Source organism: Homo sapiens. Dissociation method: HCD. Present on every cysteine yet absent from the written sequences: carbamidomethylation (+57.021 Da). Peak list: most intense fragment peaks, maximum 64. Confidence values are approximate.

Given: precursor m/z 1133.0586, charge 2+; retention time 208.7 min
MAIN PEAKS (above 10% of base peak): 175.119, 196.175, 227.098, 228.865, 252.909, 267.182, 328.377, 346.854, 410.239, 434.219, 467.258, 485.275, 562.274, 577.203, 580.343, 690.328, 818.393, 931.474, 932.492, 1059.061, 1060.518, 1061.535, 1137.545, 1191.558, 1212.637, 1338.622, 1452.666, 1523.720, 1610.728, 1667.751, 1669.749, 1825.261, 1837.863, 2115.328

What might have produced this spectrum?
#1 GLGSLGLGSANFMELQQQMQR - near certain, 99%

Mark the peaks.
y1 at 175.12, b5-H2O at 410.24, y3 at 434.22, b6-H2O at 467.26, b6 at 485.28, y4 at 562.27, b7-H2O at 580.34, y5 at 690.33, y6 at 818.39, y7 at 931.47, y8 at 1060.52, y9 at 1191.56, y10 at 1338.62, y11 at 1452.67, y12 at 1523.72, y13 at 1610.73, y14 at 1667.75, y16 at 1837.86

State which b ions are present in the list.
b6.

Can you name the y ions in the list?
y1, y3, y4, y5, y6, y7, y8, y9, y10, y11, y12, y13, y14 and y16.

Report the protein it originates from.
Ubiquilin-4 (UBQLN4, Q9NRR5), residues 167 to 187.